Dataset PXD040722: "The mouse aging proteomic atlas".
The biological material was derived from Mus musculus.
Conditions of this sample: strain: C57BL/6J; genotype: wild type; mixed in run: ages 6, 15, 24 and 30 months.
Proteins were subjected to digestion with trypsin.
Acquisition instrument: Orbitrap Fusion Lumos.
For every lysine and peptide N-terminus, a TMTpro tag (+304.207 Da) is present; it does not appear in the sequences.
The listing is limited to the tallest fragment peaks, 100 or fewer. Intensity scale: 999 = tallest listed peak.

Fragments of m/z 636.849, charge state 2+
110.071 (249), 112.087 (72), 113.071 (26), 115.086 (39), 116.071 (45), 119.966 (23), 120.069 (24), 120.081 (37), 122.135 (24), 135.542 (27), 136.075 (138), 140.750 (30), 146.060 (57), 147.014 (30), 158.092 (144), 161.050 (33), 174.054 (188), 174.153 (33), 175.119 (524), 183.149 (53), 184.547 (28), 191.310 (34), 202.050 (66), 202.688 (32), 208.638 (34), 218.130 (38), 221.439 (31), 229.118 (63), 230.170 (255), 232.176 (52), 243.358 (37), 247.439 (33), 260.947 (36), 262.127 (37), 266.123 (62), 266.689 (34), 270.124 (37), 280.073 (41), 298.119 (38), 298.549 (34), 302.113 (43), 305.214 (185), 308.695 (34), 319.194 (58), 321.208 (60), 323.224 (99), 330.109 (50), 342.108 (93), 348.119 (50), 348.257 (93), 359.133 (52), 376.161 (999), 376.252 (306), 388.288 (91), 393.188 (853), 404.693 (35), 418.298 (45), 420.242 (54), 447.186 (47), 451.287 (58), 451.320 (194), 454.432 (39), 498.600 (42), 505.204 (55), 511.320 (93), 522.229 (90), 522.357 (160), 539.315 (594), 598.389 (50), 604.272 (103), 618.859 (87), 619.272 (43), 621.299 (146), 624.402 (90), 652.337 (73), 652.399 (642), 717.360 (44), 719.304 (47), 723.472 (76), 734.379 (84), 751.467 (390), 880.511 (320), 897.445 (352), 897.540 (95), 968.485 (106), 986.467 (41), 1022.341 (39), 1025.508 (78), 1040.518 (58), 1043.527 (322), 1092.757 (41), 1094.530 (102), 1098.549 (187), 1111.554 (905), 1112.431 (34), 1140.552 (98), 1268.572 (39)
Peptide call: AYIVEW[+31.9898]R
Confidence in the match: strong, 90%
Other candidates: none
Modified residues: dioxidation on W6
Share of listed intensity explained: 55%
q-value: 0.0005
Protein match: Cullin-5 (Cul5, Q9D5V5)
Location: 92-98
Taxon: Mus musculus
Order taken from the database: none
Labelled peaks: imm R-NH3 at 112.087; imm Y at 136.075; y1-NH3 at 158.092; y1 at 175.119; VE internal at 229.118; intact tag at 305.214; EW[+31.9898]-H2O internal at 330.109; EW[+31.9898] internal at 348.119; a1 at 348.257; y2-NH3 at 376.161; b1 at 376.252; y2 at 393.188; VEW[+31.9898] internal at 447.186; y3-NH3 at 505.204; a2 at 511.320; y3 at 522.229; b2 at 539.315; y4-NH3 at 604.272; y4 at 621.299; a3 at 624.402; b3 at 652.399; y5-NH3 at 717.360; a4 at 723.472; y5 at 734.379; b4 at 751.467; b5 at 880.511; y6 at 897.445